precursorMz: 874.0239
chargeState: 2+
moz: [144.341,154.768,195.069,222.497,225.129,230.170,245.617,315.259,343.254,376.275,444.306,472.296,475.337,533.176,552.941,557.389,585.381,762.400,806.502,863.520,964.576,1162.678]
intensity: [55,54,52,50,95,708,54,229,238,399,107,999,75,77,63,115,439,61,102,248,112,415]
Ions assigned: 230.170 [intact tag] | 315.259 [a(1)] | 343.254 [b(1)] | 376.275 [y(1)] | 444.306 [a(2)] | 472.296 [b(2)] | 557.389 [a(3)] | 585.381 [b(3)] | 806.502 [y(5)] | 863.520 [y(6)] | 964.576 [y(7)] | 1162.678 [y(9)]
Suggested sequence: [+229.1629]-IELPTTGPFSVK[+229.1629] [confident]
Modified residues: a TMT 6/10/11-plex tag on the N-terminus and a TMT 6/10/11-plex tag on K12
Elemental formula: C76[13C]8H137N15[15N]2O22
Precursor mass error: -0.0 ppm
Share of listed intensity explained: 87%
Bond coverage: 7 of 11
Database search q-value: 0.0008
Source protein: Isoform 2 of TGF-beta receptor type-1 (TGFBR1, P36897-2)
Location: 109-120
Precursor neutral mass: 1746.033 Da
Order taken from the database: P4-T5, P8-V11

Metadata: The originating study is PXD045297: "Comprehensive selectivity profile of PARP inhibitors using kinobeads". The material is from Homo sapiens. Kinobeads competition pull-down with PARP inhibitors (olaparib, talazoparib, niraparib) in a lysate mix of human cell lines and placenta, in a 9-point dose-response with TMT quantification. The aim is to find kinase off-targets of each inhibitor. Recorded for this sample: material: lysate mix of HEK293, K-562, HepG2 cells and placenta; method: kinobeads pull-down, TMT labelled. Enzymatic digestion was performed using trypsin.